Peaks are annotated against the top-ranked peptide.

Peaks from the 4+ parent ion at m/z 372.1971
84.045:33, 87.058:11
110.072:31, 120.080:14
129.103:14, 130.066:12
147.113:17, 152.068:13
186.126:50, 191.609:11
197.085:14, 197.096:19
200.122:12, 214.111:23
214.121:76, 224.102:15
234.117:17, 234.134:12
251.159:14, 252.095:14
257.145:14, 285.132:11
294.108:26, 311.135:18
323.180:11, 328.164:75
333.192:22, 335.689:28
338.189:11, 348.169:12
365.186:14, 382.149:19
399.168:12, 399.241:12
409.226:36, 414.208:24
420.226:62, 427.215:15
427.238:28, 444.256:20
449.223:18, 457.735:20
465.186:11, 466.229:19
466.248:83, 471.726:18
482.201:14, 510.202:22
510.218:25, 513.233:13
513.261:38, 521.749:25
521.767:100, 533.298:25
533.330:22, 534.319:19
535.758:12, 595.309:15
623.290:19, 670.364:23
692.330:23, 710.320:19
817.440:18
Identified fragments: y1 (147.11) | y2 (333.19) | y3 (420.23) | y4 (533.30) | y5 (670.36) | y5(2+) (335.69) | y6 (817.44) | y6(2+) (409.23) | y7(2+) (466.25) | b2 (214.12) | b3 (328.16) | b4 (427.24) | y1-H2O (129.10) | y7-NH3(2+) (457.74) | y8-NH3(2+) (521.77) | b3-NH3 (311.14) | a2 (186.13) | imm. Q-NH3 (84.05) | imm. H (110.07) | imm. F (120.08)
Assignment: NVNVQNFHISWK
Confidence in the match: near certain, 99%
Alternative assignments: none
Mods: none; Backbone bonds with an ion: 10 of 11; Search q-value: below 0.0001; Protein match: Alpha-actinin-4 (ACTN4, O43707); Location: 182-193; Species: Homo sapiens; Measured neutral mass: 1484.759 Da

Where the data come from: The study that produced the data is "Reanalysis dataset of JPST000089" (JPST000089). Sample species: Homo sapiens. Recorded for this sample: strain: TIG-120; material: dermal fibroblast cells. Proteins were proteolysed with trypsin. Measurements were performed with TripleTOF 5600 as the instrument.